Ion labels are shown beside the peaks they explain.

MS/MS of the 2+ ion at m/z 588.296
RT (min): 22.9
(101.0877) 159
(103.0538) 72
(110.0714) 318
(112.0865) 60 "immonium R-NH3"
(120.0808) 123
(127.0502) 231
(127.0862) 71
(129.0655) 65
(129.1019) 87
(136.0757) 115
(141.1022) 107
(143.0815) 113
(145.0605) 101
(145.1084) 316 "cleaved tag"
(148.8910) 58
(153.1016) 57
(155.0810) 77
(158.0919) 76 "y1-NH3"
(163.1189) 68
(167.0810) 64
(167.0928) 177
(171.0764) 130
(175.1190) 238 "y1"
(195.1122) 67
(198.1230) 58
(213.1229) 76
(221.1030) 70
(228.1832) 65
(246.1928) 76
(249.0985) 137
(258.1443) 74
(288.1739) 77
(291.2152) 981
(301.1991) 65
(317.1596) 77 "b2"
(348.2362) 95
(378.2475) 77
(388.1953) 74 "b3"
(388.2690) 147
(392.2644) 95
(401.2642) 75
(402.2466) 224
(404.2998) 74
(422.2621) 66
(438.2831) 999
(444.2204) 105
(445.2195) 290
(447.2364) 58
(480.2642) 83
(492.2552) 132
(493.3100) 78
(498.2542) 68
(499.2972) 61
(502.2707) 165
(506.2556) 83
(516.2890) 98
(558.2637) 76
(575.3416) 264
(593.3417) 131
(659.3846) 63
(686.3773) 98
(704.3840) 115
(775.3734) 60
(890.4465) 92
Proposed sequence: [iTRAQ4plex]-DGAVGERGDR [very likely, 90%]
PTMs: an iTRAQ 4-plex tag on the N-terminus
Molecular formula: C43[13C]3H78N17[15N]O18
Theoretical neutral mass: 1174.5812 Da
Source protein: Collagen alpha-2(V) chain (COL5A2, P05997)
Precursor neutral mass: 1174.577 Da
Stretches of unproven order: D1-G2, V4-D9

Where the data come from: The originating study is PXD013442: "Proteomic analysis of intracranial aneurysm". The origin of the sample is Homo sapiens. Sample details: material: brain vessel tissue; groups in itraq mix: control and three intracranial aneurysm subgroups (pooled). The peptides result from digestion with trypsin. The spectra come from LTQ Orbitrap, and fragmentation was by HCD.